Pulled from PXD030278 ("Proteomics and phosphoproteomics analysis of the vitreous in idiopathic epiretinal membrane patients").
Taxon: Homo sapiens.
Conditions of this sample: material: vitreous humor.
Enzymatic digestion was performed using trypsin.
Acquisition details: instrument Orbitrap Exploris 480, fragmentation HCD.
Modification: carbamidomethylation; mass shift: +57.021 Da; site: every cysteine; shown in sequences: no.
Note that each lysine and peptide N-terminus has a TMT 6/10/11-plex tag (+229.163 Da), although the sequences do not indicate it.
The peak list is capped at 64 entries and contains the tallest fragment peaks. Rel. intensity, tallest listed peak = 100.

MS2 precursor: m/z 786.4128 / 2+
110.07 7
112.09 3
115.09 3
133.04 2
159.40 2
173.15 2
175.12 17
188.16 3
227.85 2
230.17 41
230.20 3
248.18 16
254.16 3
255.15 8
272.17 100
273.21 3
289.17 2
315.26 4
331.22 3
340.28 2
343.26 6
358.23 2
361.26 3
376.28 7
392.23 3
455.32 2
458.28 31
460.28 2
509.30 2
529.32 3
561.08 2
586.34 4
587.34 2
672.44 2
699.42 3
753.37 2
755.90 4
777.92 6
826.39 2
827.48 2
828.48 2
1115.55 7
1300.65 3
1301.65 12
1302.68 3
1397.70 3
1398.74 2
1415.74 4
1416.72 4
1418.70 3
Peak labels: 175.12 [y1+], 272.17 [y2+], 343.26 [b1+], 458.28 [b2+], 529.32 [b3+], 586.34 [b4+], 699.42 [b5+], 827.48 [b6+], 1300.65 [b11+], 1397.70 [b12+], 254.16 [y2-H2O+], 255.15 [y2-NH3+], 315.26 [a1+], 112.09 [imm R-NH3], 230.17 [whole tag]
Sequence: LN(deam)AGLQAASEDPR
Posterior probability: 0.99
Share of listed intensity explained: 64%; Backbone bonds with an ion: 8 of 12; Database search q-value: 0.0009; Protein match: Retinol-binding protein 3 (RBP3, P10745); Organism: Homo sapiens; Order not shown by the fragments: A7-D11